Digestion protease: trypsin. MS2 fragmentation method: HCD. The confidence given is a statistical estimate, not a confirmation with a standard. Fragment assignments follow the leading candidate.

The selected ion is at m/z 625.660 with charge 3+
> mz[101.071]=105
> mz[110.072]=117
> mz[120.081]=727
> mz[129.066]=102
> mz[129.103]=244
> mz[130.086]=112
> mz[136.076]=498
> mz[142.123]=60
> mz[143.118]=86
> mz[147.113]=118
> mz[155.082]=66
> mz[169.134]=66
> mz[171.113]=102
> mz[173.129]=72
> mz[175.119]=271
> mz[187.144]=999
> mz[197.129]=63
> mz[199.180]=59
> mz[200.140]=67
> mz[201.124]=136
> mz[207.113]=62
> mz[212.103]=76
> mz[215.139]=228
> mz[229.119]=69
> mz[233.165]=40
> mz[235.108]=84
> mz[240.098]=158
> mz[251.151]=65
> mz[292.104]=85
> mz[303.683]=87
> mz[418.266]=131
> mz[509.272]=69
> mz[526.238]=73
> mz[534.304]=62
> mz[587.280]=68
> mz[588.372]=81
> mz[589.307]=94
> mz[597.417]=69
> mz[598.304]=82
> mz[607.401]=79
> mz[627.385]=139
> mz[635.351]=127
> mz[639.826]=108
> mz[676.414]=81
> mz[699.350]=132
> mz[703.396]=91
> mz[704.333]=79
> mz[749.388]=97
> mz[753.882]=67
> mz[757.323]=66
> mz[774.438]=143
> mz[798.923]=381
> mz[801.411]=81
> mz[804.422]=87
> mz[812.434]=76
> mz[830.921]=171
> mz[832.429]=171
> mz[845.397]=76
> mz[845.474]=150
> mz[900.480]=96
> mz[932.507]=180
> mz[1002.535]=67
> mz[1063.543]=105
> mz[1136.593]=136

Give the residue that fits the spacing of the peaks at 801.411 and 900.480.
Between the peaks lies a gap of 99.069, matching valine (V), for which the residue mass is 99.068.

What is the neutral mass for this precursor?
1873.958 Da = 3 × (m/z − 1.00728).

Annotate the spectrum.
y(1)	175.12
y(4)	598.30
y(5)	699.35
y(6)	812.43
y(13)^2+	830.92
b(2)	215.14
b(7)	801.41
b(8)	900.48
b(9)	1063.54
y(4)-64	534.30
y(5)-64	635.35
y(13)-64^2+	798.92
b(2)-18	197.13
a(2)	187.14
immonium Y	136.08

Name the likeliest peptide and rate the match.
TIVSERDVYLTYM(+15.99)LR
Confidence: 0.99

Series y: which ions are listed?
y1, y4, y5, y6 and y13.

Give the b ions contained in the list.
b2, b7, b8 and b9.

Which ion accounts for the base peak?
m/z 187.144, ion a(2), the first 2 residues (TI), charge 1+, minus CO.

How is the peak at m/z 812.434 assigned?
The ion observed at m/z 812.434 is y(6). It represents the last 6 residues (LTYMLR), charge 1+.